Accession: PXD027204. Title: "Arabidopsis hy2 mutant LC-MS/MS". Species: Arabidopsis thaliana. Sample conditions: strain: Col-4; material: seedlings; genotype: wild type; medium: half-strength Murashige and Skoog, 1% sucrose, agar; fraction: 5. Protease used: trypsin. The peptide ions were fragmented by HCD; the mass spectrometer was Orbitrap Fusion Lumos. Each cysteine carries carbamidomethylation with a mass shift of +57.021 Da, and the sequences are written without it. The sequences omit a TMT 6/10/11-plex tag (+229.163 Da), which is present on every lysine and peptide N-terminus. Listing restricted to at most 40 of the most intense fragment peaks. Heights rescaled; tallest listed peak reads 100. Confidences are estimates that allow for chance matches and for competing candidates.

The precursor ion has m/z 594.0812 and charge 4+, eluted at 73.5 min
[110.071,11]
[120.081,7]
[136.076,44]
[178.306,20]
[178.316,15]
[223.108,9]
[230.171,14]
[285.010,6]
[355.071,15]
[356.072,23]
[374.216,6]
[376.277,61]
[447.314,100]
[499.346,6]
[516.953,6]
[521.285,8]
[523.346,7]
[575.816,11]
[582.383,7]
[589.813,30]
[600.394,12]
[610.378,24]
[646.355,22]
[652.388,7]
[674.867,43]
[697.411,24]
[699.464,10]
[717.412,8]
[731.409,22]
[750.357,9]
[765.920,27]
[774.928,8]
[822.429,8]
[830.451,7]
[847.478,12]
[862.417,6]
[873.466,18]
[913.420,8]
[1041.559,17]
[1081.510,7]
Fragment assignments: imm. H 110.071; imm. F 120.081; imm. Y 136.076; whole tag 230.171; y_1 376.277; y_2 447.314; b_12+++ 516.953; b_7++ 521.285; b_8++ 589.813; y_3 610.378; b_9++ 646.355; b_10++ 674.867; y_4 697.411; b_11++ 731.409; b_12-H2O++ 765.920; b_12++ 774.928; b_5 847.478; b_14-H2O++ 873.466; b_7 1041.559
Sequence: IFLEDGHHIGISQSYAK
P(correct): 0.99
Alternative assignments: -
Modifications: only the fixed ones
Elemental formula: C103[13C]8H171N25[15N]2O30
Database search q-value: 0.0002
Observed mass: 2372.296 Da
Order taken from the database: I1-D5, G6-H7